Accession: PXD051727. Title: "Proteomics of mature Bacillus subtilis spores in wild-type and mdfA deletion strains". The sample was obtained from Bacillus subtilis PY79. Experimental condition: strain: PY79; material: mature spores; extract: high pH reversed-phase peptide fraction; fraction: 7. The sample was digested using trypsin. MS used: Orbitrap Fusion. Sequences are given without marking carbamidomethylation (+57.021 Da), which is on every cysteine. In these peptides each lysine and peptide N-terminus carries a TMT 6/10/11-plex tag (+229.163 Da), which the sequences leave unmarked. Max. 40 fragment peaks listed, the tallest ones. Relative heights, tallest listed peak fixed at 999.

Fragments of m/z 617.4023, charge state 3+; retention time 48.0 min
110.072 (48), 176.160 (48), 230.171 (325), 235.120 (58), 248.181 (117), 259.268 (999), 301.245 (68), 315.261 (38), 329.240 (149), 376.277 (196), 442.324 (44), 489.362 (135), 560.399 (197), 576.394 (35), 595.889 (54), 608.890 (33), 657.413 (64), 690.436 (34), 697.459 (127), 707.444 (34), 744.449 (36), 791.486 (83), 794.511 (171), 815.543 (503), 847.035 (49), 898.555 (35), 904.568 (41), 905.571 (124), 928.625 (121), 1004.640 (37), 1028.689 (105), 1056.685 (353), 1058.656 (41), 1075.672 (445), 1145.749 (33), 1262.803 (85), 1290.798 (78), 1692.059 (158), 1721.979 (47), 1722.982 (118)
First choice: LKDIQPHAIK
Estimated confidence: 90%
Modifications: only the fixed ones; Calculated mass: 1849.1758 Da; Mass error: +5.0 ppm; Bond coverage: 7 of 9; Protein: UPF0111 protein YkaA (ykaA, O34454); Protein positions: 135-144; Taxon: Bacillus subtilis; Measured neutral mass: 1849.185 Da
Fragment annotation:
immonium H 110.072
tag ion 230.171
a_1 315.261
y_1 376.277
y_2 489.362
y_3 560.399
y_4 697.459
y_5 794.511
b_3 815.543
b_4 928.625
a_5 1028.689
b_5 1056.685
a_7 1262.803
b_7 1290.798
Probably co-isolated: VITNSLK, charge 2, m/z 616.90; its peaks: b_2 442.324, y_3 576.394, b_4 657.413, y_4 690.436, b_5 744.449, y_5 791.486, y_6 904.568